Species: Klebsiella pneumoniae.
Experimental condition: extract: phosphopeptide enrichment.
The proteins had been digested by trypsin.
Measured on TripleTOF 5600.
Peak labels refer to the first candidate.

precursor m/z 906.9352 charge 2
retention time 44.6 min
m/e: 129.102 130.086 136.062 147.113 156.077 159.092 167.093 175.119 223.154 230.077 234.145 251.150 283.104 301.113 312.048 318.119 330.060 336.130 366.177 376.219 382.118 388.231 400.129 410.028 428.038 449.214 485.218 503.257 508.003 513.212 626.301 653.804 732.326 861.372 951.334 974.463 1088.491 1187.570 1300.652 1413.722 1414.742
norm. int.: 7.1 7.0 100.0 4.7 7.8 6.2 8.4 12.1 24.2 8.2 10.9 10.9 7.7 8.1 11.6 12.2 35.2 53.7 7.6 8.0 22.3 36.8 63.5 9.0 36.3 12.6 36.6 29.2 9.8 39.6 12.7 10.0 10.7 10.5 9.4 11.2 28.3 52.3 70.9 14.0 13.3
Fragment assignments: y11 (1300.652), b3 (400.129), b3-CH4SO (336.130), y10 (1187.570), b4 (513.212), y3 (388.231), a4 (485.218), y4 (503.257), y9 (1088.491), HI-CO internal (223.154), b3-H2O (382.118), y12 (1413.722), b5 (626.301), b4-CH4SO (449.214), y1 (175.119), y8 (974.463), HI internal (251.150), y6 (732.326), y7 (861.372), ND internal (230.077), DHI internal (366.177)
Candidate: M[+15.9949]DHIIVNIENDDVNR
Certainty: very high
Chemical formula: C74H121N23O28S; Explained intensity: 64%; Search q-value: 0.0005